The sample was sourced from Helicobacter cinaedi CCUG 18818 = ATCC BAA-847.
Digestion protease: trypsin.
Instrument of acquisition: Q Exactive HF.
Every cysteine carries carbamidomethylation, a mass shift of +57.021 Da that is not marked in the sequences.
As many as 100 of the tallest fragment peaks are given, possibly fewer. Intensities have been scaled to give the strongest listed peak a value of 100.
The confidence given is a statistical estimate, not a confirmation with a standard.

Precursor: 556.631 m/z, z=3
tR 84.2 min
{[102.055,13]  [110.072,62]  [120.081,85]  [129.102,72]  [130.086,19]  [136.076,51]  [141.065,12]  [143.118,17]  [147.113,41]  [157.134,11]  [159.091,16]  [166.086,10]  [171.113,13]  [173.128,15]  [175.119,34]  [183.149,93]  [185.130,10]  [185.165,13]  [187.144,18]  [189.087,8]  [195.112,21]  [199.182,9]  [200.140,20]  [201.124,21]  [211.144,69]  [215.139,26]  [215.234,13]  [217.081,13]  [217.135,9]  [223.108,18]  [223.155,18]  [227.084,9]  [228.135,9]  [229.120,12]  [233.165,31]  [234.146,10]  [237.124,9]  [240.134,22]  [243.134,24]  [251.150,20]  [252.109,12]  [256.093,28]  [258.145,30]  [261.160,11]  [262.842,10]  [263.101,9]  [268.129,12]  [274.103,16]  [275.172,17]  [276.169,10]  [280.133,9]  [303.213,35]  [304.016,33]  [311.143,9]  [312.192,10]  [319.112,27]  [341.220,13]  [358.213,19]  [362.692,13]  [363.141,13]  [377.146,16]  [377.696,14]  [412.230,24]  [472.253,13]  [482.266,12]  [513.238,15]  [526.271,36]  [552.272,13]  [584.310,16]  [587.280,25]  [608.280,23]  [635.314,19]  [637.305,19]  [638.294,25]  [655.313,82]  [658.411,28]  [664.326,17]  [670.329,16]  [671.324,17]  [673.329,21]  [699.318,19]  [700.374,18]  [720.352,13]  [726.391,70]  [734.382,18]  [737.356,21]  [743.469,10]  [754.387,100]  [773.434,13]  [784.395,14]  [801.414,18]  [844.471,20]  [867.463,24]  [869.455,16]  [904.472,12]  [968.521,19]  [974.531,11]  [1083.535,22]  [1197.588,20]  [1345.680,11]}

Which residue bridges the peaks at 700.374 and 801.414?
The gap comes to 101.040. The residue that fits is threonine (T), residue mass 101.048.

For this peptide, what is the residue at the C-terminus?
K, that is, lysine.

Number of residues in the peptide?
14 amino acid residues.

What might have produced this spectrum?
LPLFNDTLVENHQK
Estimated probability: 99%
Alternatives: nothing close

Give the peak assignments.
102.055 -> Imm-E | 110.072 -> Imm-H | 120.081 -> Imm-F | 129.102 -> y1-H2O | 130.086 -> y1-NH3 | 147.113 -> y1 | 183.149 -> a2 | 211.144 -> b2 | 258.145 -> y2-NH3 | 275.172 -> y2 | 358.213 -> internal-PLF | 377.146 -> internal-FND | 377.696 -> y6(2+) | 412.230 -> y3 | 472.253 -> internal-PLFN | 526.271 -> y4 | 587.280 -> internal-PLFND | 637.305 -> y5-H2O | 638.294 -> y5-NH3 | 655.313 -> y5 | 664.326 -> y11-NH3(2+) | 700.374 -> b6 | 737.356 -> y6-NH3 | 754.387 -> y6 | 784.395 -> b7-NH3 | 801.414 -> b7 | 867.463 -> y7 | 968.521 -> y8 | 1083.535 -> y9 | 1197.588 -> y10

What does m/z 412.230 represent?
What appears at m/z 412.230 is y3, namely the last 3 residues (HQK), charge 1+.

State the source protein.
RNA polymerase sigma factor SigA (rpoD, A0AAI8MLS5), residues 304 to 317.

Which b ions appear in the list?
b2, b6 and b7.

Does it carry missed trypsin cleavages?
Zero missed sites.